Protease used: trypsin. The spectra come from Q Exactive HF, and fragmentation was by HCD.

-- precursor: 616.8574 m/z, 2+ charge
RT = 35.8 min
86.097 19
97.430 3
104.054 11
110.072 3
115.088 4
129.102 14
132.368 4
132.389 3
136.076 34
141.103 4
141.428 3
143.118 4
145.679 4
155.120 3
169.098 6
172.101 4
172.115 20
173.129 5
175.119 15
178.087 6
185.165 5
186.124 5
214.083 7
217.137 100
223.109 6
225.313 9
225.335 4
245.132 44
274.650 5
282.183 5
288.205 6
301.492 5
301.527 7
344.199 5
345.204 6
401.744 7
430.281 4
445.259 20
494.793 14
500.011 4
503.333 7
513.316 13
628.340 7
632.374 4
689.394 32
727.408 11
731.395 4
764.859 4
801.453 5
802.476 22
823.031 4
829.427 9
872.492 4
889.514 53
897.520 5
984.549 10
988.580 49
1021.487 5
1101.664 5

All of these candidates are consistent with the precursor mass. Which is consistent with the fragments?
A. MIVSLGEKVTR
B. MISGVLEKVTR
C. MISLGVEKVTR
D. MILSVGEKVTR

Candidate A, MIVSLGEKVTR. Matched b and y ions per candidate: 14 for A, 7 for B, 7 for C and 9 for D.

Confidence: 99%
Interpreted peaks: a2 (217.137), y8 (889.514), y9 (988.580), b2 (245.132), y6 (689.394), y7 (802.476), y8²⁺ (445.259), immonium L/I (86.097), y1 (175.119), y9²⁺ (494.793), immonium M (104.054), y7²⁺ (401.744), y4 (503.333), y6²⁺ (345.204), b3 (344.199), y10 (1101.664), y5 (632.374), y8-NH3 (872.492)
Probably co-isolated: YSSGLVDQPLR (2+, m/z 617.83): y2 (288.205), y4 (513.316), y5 (628.340), y6 (727.408), y8 (897.520), y9 (984.549)